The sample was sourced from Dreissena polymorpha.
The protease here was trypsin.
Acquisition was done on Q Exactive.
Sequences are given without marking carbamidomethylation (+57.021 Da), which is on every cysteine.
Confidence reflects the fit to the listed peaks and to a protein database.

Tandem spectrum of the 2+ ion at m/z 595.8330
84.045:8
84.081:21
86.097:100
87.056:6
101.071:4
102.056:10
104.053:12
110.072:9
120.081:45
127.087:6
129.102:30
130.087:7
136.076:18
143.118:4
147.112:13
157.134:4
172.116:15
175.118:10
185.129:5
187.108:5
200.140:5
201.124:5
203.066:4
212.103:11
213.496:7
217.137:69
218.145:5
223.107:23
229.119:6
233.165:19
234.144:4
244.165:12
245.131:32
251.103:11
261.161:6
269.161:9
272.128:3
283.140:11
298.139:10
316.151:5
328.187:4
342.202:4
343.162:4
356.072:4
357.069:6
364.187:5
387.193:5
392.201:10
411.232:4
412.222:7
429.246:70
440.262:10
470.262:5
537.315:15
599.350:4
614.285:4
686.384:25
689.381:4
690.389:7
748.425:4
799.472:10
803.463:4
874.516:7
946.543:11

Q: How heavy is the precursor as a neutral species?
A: 1189.651 Da, from (m/z − 1.00728) × 2.

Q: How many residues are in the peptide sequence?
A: Number of residues: 11.

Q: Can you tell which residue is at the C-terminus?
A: Lysine, written K.

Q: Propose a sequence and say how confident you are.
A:
1) MIFISGIPNAK - 99%

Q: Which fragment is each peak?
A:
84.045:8 ?
84.081:21 Imm-K-NH3
86.097:100 Imm-L/I
87.056:6 Imm-N
101.071:4 ?
102.056:10 ?
104.053:12 Imm-M
110.072:9 ?
120.081:45 Imm-F
127.087:6 ?
129.102:30 y1-H2O+
130.087:7 y1-NH3+
136.076:18 ?
143.118:4 ?
147.112:13 y1+
157.134:4 ?
172.116:15 ?
175.118:10 ?
185.129:5 ?
187.108:5 ?
200.140:5 y2-H2O+
201.124:5 y2-NH3+
203.066:4 ?
212.103:11 PN internal
213.496:7 ?
217.137:69 a2+
218.145:5 ?
223.107:23 ?
229.119:6 ?
233.165:19 IF-CO internal
234.144:4 ?
244.165:12 ?
245.131:32 b2+
251.103:11 ?
261.161:6 IF internal
269.161:9 ?
272.128:3 ?
283.140:11 PNA internal
298.139:10 ?
316.151:5 ?
328.187:4 ?
342.202:4 ?
343.162:4 ?
356.072:4 ?
357.069:6 ?
364.187:5 ?
387.193:5 ?
392.201:10 b3+
411.232:4 y4-H2O+
412.222:7 y4-NH3+
429.246:70 y4+
440.262:10 ?
470.262:5 ?
537.315:15 ?
599.350:4 y6+
614.285:4 ?
686.384:25 y7+
689.381:4 ?
690.389:7 ?
748.425:4 ?
799.472:10 y8+
803.463:4 ?
874.516:7 ?
946.543:11 y9+

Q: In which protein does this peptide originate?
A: Galectin (DPMN_130760, A0A9D4H5P5), residues 185 to 195.

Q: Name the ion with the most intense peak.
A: m/z 86.097 corresponds to Imm-L/I, i.e. the immonium ion of leucine or isoleucine.

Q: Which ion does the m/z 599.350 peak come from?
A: m/z 599.350 is identified as y6+, representing the last 6 residues (GIPNAK), charge 1+.